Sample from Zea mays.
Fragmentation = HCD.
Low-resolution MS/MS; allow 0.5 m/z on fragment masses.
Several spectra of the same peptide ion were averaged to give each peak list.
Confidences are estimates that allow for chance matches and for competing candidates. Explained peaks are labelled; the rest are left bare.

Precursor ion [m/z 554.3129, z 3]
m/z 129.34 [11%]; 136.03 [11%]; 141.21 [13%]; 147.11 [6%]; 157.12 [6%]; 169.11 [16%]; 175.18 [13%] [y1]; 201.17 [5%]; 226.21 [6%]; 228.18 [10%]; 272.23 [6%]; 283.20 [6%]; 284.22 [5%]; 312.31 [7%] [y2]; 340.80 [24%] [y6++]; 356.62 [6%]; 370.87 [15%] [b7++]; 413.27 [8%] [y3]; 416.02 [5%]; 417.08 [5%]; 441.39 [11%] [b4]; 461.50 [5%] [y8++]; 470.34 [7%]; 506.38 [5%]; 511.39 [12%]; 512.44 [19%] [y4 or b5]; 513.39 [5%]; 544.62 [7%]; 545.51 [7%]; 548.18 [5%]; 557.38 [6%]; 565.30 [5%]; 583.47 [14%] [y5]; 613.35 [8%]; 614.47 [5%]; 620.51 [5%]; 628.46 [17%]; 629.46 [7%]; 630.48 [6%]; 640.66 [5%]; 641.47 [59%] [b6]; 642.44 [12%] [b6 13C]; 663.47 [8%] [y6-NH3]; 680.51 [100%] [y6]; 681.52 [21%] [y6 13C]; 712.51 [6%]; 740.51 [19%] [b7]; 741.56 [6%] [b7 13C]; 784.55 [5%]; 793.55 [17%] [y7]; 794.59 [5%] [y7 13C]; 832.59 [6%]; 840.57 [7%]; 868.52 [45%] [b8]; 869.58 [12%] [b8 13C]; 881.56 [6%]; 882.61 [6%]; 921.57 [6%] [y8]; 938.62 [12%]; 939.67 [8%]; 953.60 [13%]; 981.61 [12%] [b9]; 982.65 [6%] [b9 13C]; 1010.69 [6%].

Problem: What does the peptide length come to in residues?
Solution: Number of residues: 15.

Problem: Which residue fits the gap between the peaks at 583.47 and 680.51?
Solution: Subtraction gives 97.04, which matches the residue mass of proline (P) (97.05).

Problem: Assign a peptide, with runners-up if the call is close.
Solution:
1. RQGVAEVQLPAVTHR [0.99]

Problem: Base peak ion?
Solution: m/z: 680.51 | Ion: y6 | Description: the last 6 residues (PAVTHR), charge 1+

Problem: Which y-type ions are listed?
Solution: y1, y2, y3, y5, y6, y7 and y8.